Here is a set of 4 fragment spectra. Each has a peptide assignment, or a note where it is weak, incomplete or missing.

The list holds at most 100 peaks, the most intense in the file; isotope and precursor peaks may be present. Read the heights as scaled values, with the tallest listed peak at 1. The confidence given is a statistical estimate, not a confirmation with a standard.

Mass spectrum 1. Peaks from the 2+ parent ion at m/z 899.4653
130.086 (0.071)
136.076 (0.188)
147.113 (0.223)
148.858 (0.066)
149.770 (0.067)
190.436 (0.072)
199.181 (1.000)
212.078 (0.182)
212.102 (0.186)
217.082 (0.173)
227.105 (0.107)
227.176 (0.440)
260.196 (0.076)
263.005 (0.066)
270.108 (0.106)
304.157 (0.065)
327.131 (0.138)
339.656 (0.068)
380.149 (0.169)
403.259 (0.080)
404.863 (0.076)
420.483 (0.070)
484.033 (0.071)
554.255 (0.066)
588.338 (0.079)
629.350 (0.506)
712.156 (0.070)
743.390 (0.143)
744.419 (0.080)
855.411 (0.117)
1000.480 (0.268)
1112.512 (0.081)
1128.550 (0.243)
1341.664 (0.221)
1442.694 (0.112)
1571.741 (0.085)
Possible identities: {"LIETGGVQEQNPEE(me)LK": "70%", "LIETGGVQEQNPE(me)ELK": "20%"}
Too few site-determining ions to place the modification firmly.
Organism: Bacillus subtilis
Ion assignments (top candidate): 147.113 is y1, 260.196 is y2, 403.259 is y3, 629.350 is y5, 743.390 is y6, 1000.480 is y8, 1128.550 is y9, 1341.664 is y12, 1442.694 is y13, 1571.741 is y14, 227.176 is b2, 130.086 is y1-NH3, 199.181 is a2, 212.102 is internal NP

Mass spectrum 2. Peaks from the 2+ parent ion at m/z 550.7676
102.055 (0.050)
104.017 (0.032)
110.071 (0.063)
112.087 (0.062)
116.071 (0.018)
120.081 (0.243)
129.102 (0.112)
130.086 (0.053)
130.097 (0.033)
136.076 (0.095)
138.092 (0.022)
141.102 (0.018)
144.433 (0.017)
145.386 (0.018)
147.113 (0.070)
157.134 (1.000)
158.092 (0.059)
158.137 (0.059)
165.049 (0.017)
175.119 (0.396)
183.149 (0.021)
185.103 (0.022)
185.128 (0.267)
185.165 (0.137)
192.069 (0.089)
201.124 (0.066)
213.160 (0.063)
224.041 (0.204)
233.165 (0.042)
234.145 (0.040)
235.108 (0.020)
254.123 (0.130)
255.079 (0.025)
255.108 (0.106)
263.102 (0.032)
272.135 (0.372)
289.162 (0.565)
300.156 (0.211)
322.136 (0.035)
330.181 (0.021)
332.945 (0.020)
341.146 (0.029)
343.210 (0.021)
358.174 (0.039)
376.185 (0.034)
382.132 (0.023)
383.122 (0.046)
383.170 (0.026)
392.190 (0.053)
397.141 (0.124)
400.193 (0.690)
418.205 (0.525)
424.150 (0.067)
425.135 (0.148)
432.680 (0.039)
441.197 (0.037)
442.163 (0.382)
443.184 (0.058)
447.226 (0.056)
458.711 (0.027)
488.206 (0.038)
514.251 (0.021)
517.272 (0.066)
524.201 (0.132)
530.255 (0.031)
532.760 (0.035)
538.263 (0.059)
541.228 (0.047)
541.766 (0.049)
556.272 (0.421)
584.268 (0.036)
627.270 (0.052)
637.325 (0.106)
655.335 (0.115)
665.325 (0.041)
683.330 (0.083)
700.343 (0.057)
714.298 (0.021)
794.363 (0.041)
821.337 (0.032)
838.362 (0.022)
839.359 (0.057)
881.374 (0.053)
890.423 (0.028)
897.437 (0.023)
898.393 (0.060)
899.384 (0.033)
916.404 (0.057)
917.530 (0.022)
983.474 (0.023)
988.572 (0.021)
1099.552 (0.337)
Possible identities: unassigned

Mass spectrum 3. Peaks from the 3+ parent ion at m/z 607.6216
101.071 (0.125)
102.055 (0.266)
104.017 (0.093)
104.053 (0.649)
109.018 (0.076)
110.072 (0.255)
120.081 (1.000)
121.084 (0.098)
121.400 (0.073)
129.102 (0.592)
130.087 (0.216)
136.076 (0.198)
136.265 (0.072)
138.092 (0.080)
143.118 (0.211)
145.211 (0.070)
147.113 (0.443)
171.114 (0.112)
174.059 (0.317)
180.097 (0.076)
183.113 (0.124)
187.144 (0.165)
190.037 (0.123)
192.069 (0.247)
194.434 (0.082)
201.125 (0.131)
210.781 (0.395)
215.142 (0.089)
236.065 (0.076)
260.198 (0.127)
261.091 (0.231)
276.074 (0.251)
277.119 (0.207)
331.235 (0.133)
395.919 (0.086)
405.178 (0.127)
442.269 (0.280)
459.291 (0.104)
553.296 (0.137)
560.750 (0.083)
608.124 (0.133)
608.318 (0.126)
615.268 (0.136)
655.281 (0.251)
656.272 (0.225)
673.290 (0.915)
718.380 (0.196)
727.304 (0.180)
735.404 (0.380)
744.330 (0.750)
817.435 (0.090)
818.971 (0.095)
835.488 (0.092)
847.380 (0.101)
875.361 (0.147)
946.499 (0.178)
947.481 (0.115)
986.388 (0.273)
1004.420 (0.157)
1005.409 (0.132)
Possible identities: no reliable match

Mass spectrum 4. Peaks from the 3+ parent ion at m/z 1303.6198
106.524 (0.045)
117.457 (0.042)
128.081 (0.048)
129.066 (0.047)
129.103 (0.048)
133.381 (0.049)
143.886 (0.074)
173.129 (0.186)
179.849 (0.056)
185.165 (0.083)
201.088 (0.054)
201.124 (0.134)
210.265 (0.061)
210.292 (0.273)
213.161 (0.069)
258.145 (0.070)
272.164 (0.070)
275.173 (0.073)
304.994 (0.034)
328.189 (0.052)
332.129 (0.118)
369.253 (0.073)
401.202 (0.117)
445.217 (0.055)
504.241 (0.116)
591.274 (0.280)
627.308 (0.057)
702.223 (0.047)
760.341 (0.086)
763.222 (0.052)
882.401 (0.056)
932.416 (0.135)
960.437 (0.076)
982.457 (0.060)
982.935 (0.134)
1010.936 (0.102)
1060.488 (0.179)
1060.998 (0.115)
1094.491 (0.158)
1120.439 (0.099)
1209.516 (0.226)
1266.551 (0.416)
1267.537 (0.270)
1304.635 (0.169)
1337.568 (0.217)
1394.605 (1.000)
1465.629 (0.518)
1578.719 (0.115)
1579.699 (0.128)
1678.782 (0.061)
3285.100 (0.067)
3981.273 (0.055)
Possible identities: unassigned

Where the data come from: Origin (species): Bacillus subtilis subsp. subtilis str. 168. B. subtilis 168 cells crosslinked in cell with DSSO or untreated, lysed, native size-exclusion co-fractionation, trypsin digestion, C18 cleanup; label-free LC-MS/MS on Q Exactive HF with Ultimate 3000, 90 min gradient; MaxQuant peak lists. The digestion used trypsin.